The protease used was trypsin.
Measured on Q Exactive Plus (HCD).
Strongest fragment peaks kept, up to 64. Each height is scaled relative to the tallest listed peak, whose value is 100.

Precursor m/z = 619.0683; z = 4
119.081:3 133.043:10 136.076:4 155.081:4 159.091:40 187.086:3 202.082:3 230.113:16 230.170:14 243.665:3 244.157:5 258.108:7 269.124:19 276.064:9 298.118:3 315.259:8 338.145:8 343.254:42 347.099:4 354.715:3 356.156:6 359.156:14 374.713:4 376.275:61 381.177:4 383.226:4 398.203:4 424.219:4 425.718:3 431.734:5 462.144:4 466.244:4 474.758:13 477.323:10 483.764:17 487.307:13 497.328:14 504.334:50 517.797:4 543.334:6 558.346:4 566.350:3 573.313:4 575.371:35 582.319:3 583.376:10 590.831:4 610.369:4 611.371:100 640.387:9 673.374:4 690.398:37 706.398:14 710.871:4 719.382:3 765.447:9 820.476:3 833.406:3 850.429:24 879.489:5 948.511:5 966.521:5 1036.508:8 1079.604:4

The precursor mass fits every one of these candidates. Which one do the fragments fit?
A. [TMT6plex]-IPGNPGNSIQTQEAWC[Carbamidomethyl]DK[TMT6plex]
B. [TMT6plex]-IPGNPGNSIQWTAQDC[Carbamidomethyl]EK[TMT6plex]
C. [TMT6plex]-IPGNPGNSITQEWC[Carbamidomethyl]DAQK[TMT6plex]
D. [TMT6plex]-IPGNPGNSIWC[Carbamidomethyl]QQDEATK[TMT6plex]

Candidate C, [TMT6plex]-IPGNPGNSITQEWC[Carbamidomethyl]DAQK[TMT6plex]. The number of matched b and y ions is 8 for A, 8 for B, 14 for C and 9 for D.

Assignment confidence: 99%
Assignments: 376.28 y1; 504.33 y2; 575.37 y3; 690.40 y4; 850.43 y5; 425.72 y5²⁺; 1036.51 y6; 343.25 b1; 497.33 b3; 611.37 b4; 765.45 b6; 879.49 b7; 966.52 b8; 1079.60 b9; 487.31 y2-NH3; 244.16 y2-NH3²⁺; 558.35 y3-NH3; 673.37 y4-NH3; 833.41 y5-NH3; 948.51 b8-H2O; 315.26 a1; 583.38 a4; 155.08 internal PG; 202.08 internal NS; 230.11 internal TQ; 258.11 internal QE; 269.12 internal PGN; 276.06 internal C[Carbamidomethyl]D; 356.16 internal PGNS; 359.16 internal TQE; 462.14 internal WC[Carbamidomethyl]D; 133.04 C(cam) immonium; 159.09 W immonium; 230.17 whole tag